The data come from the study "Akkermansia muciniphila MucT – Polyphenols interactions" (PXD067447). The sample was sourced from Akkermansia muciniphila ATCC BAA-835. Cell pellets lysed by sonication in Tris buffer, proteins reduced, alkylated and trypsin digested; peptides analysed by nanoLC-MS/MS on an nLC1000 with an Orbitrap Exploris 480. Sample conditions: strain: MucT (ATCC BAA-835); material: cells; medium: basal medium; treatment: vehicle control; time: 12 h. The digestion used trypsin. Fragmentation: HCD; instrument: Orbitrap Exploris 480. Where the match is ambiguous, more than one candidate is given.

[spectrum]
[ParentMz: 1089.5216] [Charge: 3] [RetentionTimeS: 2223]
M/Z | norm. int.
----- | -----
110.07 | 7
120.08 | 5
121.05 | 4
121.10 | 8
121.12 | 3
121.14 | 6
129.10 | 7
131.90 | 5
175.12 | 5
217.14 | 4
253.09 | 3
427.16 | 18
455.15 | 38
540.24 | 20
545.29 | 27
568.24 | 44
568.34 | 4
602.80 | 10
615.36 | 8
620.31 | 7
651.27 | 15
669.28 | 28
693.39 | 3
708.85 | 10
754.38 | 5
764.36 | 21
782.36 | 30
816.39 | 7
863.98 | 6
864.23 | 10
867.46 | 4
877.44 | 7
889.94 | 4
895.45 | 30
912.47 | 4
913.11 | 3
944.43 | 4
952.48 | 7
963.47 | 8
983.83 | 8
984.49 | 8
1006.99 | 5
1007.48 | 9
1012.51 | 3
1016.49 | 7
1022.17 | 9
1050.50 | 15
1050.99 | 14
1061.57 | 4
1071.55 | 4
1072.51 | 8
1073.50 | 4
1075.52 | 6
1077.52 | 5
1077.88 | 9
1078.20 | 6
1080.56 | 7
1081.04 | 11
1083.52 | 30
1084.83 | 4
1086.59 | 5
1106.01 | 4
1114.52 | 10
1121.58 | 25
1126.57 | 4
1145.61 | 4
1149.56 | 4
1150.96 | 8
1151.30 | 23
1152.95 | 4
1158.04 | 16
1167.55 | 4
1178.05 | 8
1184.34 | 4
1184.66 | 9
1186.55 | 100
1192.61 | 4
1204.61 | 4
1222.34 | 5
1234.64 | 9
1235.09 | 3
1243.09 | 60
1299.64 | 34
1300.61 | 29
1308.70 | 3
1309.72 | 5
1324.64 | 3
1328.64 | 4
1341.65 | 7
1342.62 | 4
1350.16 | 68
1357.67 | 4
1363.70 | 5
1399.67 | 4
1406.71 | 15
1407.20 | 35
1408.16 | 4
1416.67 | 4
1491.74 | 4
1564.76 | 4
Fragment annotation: 175.12 y1, 620.31 y5, 545.29 y9++, 1204.61 y10, 602.80 y10++, 1416.67 y12, 708.85 y12++, 816.39 y14++, 889.94 y15++, 963.47 y16++, 1006.99 y17++, 1050.50 y18++, 1114.52 y19++, 1158.04 y20++, 1186.55 y21++, 1243.09 y22++, 1299.64 y23++, 1350.16 y24++, 1406.71 y25++, 983.83 y26+++, 1022.17 y27+++, 455.15 b4, 568.24 b5, 669.28 b6, 782.36 b7, 895.45 b8, 952.48 b9, 1167.55 b11, 1341.65 b13, 1071.55 y9-H2O, 1399.67 y12-NH3, 1106.01 y19-NH3++, 1178.05 y21-NH3++, 651.27 b6-H2O, 764.36 b7-H2O, 877.44 b8-H2O, 1149.56 b11-H2O, 427.16 a4, 540.24 a5, 754.38 a7, 867.46 a8, 1083.52 precursor-H2O+++, 253.09 int DH, 110.07 immonium H, 120.08 immonium F, 1007.48 y17++ M+1, 1407.20 y25++ M+1
Putative IDs:
  SDDHLTLLGSQSSFFTNPDDARLESFPNR, 0.99
Formula: C141H212N40O50 | Matched intensity: 70% | Bonds covered: 19 of 28 | Taxon: Akkermansia muciniphila | Observed mass: 3265.543 Da | Order not fixed by the main ion series: S1-D2, T16-N17, P18-D19, A21-E24, S25-N28